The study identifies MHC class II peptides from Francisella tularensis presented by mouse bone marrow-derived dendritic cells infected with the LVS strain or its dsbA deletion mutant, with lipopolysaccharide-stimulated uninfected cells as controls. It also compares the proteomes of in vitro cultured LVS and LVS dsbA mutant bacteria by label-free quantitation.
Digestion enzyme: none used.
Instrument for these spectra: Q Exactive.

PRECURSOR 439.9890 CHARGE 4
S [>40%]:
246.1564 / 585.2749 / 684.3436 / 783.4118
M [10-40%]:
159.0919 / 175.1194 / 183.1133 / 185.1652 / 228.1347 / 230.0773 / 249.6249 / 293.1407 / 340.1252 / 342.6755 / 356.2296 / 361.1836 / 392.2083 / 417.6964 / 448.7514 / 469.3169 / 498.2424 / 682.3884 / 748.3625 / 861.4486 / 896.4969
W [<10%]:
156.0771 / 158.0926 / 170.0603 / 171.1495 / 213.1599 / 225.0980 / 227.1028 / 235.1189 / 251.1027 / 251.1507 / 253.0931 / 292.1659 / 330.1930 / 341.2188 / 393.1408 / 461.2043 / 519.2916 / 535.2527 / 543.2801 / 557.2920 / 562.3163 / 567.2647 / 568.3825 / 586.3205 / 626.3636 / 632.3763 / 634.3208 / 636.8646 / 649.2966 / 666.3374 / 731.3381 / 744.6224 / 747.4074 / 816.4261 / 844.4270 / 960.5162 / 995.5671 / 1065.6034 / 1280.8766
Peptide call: INDYKGAVIVVSHDAR 0.99
Error: +0.1 ppm
Matched intensity: 75%
Bonds covered: 12 of 15
Protein: ATP-binding cassette sub-family F member 1 (Abcf1, Q6P542)
Residues: 777-792
Taxon: Mus musculus
Order not shown by the fragments: I1-N2, D3-Y4, G6-A7
Fragment ions: 158.0926 [y1-NH3]; 175.1194 [y1]; 185.1652 [internal VI-CO]; 213.1599 [internal VI]; 225.0980 [internal SH]; 228.1347 [b2]; 230.0773 [internal ND]; 246.1564 [y2]; 249.6249 [y4++]; 253.0931 [internal HD]; 292.1659 [internal YK]; 293.1407 [y5++]; 340.1252 [internal SHD]; 341.2188 [internal GAVI]; 342.6755 [y6++]; 356.2296 [internal KGAV]; 361.1836 [y3]; 392.2083 [y7++]; 393.1408 [internal NDY]; 448.7514 [y8++]; 498.2424 [y4]; 562.3163 [y11++]; 567.2647 [y5-H2O]; 585.2749 [y5]; 586.3205 [prec+++]; 626.3636 [y12++]; 634.3208 [b5]; 666.3374 [y6-H2O]; 684.3436 [y6]; 783.4118 [y7]; 844.4270 [b8-NH3]; 861.4486 [b8]; 896.4969 [y8]; 995.5671 [y9]